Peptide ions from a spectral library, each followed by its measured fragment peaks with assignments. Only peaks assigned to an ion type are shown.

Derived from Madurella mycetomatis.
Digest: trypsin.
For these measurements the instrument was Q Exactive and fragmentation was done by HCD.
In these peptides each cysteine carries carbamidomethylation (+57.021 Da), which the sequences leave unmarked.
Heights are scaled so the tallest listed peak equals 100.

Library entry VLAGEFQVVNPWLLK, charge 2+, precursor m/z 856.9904
147.112 5 y1
159.092 100 imm(W)
185.165 34 a2
213.160 38 b2
242.148 4 int LAG
258.107 23 int AGE
260.197 10 y2
284.196 6 b3
313.187 5 int VVN
371.194 5 int LAGE
373.277 8 y3
375.201 6 int FQV
397.223 26 int PWL
398.181 12 int NPW
405.177 11 int EFQ
511.263 7 int NPWL
559.363 6 y4
656.412 51 y5
770.455 18 y6
869.521 15 y7
968.591 20 y8
1096.649 7 y9
Chance of being right: 99%

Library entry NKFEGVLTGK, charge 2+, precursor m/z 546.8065
147.113 36 y1
186.123 25 y2-H2O
187.071 10 int EG
187.108 11 y2-NH3
187.144 13 int LT-CO
204.134 82 y2
215.138 14 int LT
225.135 12 b2-H2O
226.118 60 b2-NH3
243.145 27 b2
249.123 15 int FE-CO
277.118 31 int FE
287.168 8 y3-H2O
305.182 100 y3
334.140 45 int FEG
371.229 9 int GVLT
372.201 10 b3-H2O
373.186 19 b3-NH3
390.213 16 b3
399.225 7 int EGVL
400.258 15 y4-H2O
405.213 34 int KFE
418.266 56 y4
433.208 19 int FEGV
574.356 39 y6
657.334 6 b6-H2O
658.320 6 b6-NH3
675.344 10 b6
685.387 19 y7-H2O
686.378 8 y7-NH3
703.397 41 y7
832.463 8 y8-H2O
850.466 57 y8
Chance of being right: 99%